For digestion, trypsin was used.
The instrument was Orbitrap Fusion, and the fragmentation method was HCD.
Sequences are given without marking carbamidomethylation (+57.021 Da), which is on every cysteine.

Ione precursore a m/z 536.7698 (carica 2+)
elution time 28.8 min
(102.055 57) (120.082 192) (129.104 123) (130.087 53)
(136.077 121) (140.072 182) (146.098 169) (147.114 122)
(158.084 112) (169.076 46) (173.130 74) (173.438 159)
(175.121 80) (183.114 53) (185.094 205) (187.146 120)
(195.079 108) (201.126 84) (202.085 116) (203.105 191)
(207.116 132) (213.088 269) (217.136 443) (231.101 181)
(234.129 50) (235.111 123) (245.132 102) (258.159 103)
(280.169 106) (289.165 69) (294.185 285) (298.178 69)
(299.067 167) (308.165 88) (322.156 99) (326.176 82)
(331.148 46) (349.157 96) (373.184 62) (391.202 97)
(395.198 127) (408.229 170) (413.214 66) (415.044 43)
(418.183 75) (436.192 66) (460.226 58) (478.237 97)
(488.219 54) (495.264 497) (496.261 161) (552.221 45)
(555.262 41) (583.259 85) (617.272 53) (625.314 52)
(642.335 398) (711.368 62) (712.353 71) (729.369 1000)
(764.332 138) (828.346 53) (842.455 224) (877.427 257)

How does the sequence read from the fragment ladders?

The precursor has m/z 536.7698 and charge 2+, which gives a neutral mass of 1071.525 Da.

y series, read from the C-terminus, starting from water plus a proton (19.018):
y1 147.114: +128.096 = K
y2 294.185: +147.071 = F
y3 408.229: +114.044 = N
y4 495.264: +87.035 = S
y5 642.335: +147.071 = F
y6 729.369: +87.034 = S
y7 842.455: +113.086 = L/I
Last y ion to whole peptide (MH+): 230.08 = a gap, perhaps E + T

That gives {230.08}LSFSNFK; these steps do not settle the rest. L is written for L/I.

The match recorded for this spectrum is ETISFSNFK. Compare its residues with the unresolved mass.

230.08 Da is ET, whose residues add up to 230.090.
Whole peptide: calculated 1071.524 Da, measured 1071.525.

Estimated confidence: very high, 99%
Peak labels:
102.055  a(1)
120.082  immonium F
129.104  y(1)-18
130.087  y(1)-17
147.114  y(1)
173.130  int IS-28
183.114  int IS-18
201.126  int IS
202.085  int SN
203.105  a(2)
207.116  int SF-28
213.088  b(2)-18
231.101  b(2)
235.111  int SF
294.185  y(2)
326.176  b(3)-18
331.148  int FSN-18
349.157  int FSN
391.202  y(3)-17
408.229  y(3)
413.214  y(7)-17^2
436.192  int SFSN
478.237  y(4)-17
495.264  y(4)
642.335  y(5)
729.369  y(6)
842.455  y(7)